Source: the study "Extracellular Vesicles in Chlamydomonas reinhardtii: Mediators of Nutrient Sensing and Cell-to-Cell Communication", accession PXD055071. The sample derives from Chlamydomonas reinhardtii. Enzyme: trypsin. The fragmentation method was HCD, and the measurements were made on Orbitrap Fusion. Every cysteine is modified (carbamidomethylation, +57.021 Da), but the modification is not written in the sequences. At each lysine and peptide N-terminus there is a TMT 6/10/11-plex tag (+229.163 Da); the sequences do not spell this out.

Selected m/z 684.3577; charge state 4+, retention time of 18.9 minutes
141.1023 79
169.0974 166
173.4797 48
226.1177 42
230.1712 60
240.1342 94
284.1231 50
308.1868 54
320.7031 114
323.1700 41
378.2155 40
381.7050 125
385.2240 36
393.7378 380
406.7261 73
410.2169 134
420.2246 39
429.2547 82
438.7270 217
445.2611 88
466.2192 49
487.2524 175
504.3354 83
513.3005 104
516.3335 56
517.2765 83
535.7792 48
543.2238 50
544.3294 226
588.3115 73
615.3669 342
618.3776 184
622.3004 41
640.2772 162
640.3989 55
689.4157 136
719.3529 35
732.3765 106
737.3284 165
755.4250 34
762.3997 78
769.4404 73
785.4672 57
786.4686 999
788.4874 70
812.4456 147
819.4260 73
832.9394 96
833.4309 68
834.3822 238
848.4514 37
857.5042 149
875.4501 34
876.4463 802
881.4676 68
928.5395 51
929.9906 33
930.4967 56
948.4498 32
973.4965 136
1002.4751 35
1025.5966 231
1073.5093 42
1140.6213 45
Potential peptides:
1. GSAVAM[+15.9949]GGPPPPQAMDPAAPANKQ	high
Elemental formula: C112[13C]8H194N30[15N]2O36S2
Calculated mass: 2733.3984 Da
Explained intensity: 75%
Bonds covered: 16 of 23
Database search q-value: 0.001
Observed mass: 2733.402 Da
Fragment ions: 141.1023 (internal PA-CO); 169.0974 (internal PA); 226.1177 (internal PQ); 230.1712 (intact tag); 240.1342 (internal PAA); 284.1231 (internal DPA); 323.1700 (internal PPQ); 385.2240 (y5-NH3++); 393.7378 (y5++); 420.2246 (internal PPPQ); 429.2547 (y6++); 445.2611 (b3); 504.3354 (y2); 513.3005 (y8++); 516.3335 (a4); 517.2765 (internal PPPPQ); 543.2238 (internal PQAMD); 544.3294 (b4); 588.3115 (internal PPPPQA); 615.3669 (b5); 618.3776 (y3); 622.3004 (internal PPPQAM); 640.2772 (internal PPQAMD); 640.3989 (internal PANK); 689.4157 (y4); 755.4250 (b7-CH4SO); 762.3997 (b6); 769.4404 (y5-NH3); 786.4686 (y5); 812.4456 (b8-CH4SO); 819.4260 (b7); 832.9394 (y14++); 848.4514 (a8); 857.5042 (y6); 876.4463 (b8); 881.4676 (y15++); 928.5395 (y7); 929.9906 (y16++); 930.4967 (y16++ M+1); 973.4965 (b9); 1025.5966 (y8); 1140.6213 (y9)